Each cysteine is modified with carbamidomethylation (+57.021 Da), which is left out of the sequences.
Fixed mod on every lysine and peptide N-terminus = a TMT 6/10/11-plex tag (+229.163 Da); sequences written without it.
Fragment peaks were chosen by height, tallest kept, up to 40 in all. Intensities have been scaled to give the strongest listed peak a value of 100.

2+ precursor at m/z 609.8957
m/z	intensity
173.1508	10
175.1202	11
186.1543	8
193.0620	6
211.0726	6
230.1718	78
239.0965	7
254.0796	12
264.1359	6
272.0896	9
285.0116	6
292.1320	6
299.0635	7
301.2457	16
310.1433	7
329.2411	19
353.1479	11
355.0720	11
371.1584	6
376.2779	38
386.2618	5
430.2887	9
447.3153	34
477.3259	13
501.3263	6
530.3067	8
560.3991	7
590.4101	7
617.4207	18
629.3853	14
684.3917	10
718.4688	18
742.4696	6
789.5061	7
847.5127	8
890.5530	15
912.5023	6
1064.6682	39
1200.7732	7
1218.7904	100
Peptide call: VTAQITK (99%)
Modifications: only the fixed ones
Elemental formula: C49[13C]8H101N11[15N]2O15
Theoretical neutral mass: 1217.7749 Da
Precursor mass error: +1.6 ppm
Explained intensity: 56%
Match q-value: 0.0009
Observed mass: 1217.777 Da
Termini: one end was not made by the enzyme
Matched peaks:
- 376.2779: y1 +K
- 477.3259: y2 +T
- 590.4101: y3 +I
- 718.4688: y4 +Q
- 789.5061: y5 +A
- 890.5530: y6 +T
- 329.2411: b1 +V
- 430.2887: b2 +T
- 501.3263: b3 +A
- 629.3853: b4 +Q
- 742.4696: b5 +I
- 301.2457: a1
- 1218.7904: p
- 230.1718: cleaved tag

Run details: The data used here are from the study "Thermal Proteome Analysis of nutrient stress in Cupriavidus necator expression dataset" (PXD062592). Source species: Cupriavidus necator H16. Sample conditions: strain: H16; material: cells. Protease for the digest: trypsin. These spectra were measured on Q Exactive. Peaks come from MaxQuant's processed lists, in which most multiply charged fragments are given as 1+.